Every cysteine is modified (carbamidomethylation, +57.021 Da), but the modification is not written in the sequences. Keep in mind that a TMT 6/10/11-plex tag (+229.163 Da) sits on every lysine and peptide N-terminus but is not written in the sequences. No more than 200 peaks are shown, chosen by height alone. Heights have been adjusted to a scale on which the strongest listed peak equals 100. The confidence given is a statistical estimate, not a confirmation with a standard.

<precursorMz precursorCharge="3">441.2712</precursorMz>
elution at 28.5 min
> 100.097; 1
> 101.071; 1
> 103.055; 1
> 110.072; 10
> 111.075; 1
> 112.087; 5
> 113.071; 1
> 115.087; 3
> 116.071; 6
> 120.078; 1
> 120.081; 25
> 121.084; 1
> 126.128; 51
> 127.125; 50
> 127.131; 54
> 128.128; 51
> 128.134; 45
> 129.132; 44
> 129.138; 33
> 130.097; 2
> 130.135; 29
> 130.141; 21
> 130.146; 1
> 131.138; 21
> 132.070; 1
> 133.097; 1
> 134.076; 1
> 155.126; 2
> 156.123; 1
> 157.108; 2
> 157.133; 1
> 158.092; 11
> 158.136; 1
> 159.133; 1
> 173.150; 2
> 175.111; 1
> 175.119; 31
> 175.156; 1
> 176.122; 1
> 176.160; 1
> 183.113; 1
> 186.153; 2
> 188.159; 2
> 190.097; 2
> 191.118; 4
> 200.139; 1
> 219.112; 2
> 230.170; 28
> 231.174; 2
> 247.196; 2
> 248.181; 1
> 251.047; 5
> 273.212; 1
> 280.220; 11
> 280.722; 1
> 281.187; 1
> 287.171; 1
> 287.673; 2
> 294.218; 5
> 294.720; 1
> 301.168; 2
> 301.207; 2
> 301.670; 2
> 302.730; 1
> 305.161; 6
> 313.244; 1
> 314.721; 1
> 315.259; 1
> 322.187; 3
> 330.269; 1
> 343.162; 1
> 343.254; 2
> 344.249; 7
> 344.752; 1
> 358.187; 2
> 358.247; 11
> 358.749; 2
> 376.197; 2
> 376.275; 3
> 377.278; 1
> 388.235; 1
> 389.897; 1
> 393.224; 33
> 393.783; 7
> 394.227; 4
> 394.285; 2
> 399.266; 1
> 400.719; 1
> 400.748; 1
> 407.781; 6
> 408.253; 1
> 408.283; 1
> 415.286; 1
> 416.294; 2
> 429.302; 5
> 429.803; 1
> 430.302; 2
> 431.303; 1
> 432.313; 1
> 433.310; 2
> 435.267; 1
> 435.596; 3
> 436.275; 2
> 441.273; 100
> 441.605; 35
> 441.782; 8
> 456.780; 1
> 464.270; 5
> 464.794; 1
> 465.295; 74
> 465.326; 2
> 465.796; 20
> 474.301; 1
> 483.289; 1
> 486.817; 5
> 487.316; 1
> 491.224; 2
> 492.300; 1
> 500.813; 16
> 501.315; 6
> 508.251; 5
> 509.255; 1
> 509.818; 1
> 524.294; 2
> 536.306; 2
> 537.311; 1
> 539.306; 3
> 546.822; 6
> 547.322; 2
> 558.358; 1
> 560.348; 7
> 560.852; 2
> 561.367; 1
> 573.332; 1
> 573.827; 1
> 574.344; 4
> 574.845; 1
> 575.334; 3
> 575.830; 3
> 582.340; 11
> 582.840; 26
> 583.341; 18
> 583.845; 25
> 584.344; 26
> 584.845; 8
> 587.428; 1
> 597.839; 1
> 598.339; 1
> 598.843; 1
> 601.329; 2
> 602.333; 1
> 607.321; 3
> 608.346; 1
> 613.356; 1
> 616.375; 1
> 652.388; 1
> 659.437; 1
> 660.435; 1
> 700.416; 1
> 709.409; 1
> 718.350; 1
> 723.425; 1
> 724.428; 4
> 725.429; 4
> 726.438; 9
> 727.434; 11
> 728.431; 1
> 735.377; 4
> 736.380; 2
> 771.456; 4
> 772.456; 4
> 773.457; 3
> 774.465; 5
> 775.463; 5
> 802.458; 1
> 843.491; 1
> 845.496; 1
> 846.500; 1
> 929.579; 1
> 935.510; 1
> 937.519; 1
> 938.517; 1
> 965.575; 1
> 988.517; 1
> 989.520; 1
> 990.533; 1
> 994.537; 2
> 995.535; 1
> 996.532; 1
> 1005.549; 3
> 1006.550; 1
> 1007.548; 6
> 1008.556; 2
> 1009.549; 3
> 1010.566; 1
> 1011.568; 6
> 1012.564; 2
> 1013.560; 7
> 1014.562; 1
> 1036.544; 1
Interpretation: KQVDAFR 99%
Elemental formula: C54[13C]8H102N14[15N]2O15 | Calculated monoisotopic mass: 1320.7920 Da | Matched intensity: 69% | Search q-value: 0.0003 | From protein: Proteasome activator complex subunit 2 (Psme2, Q63798) | Location: 15-21 | Protein's organism: Rattus norvegicus | Precursor neutral mass: 1320.792 Da | Stretches of unproven order: none
Fragment annotation: 101.07 [immonium Q], 112.09 [immonium R-NH3], 120.08 [immonium F], 121.08 [immonium F 13C], 126.13 [reporter ion], 127.13 [reporter ion], 127.13 [reporter ion], 128.13 [reporter ion], 128.13 [reporter ion], 129.13 [reporter ion], 129.14 [reporter ion], 130.14 [reporter ion], 130.14 [reporter ion], 130.15 [reporter ion], 131.14 [reporter ion], 157.11 [y1-H2O], 158.09 [y1-NH3], 175.12 [y1], 176.12 [y1 13C], 191.12 [internal AF-CO], 219.11 [internal AF], 230.17 [cleaved tag], 231.17 [cleaved tag 13C], 294.22 [b1++], 294.72 [b1++ 13C], 305.16 [y2-NH3], 322.19 [y2], 343.16 [internal QVD], 358.25 [b2++], 358.75 [b2++ 13C], 376.20 [y3-NH3], 393.22 [y3], 394.23 [y3 13C], 399.27 [b3-NH3++], 407.78 [b3++], 408.28 [b3++ 13C], 435.27 [p-H2O+++], 435.60 [p-NH3+++], 441.27 [p+++], 441.61 [p+++ 13C], 456.78 [b4-NH3++], 465.30 [b4++], 465.80 [b4++ 13C], 491.22 [y4-NH3], 492.30 [b5-NH3++], 500.81 [b5++], 501.32 [b5++ 13C], 508.25 [y4], 509.26 [y4 13C], 574.34 [b6++], 574.85 [b6++ 13C], 587.43 [b1], 607.32 [y5], 718.35 [y6-NH3], 735.38 [y6], 736.38 [y6 13C], 929.58 [b4]

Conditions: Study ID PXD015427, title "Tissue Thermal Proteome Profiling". The sample was taken from Rattus norvegicus. Enzyme used for proteolysis: trypsin. Mass spectrometer Q Exactive, fragmentation HCD.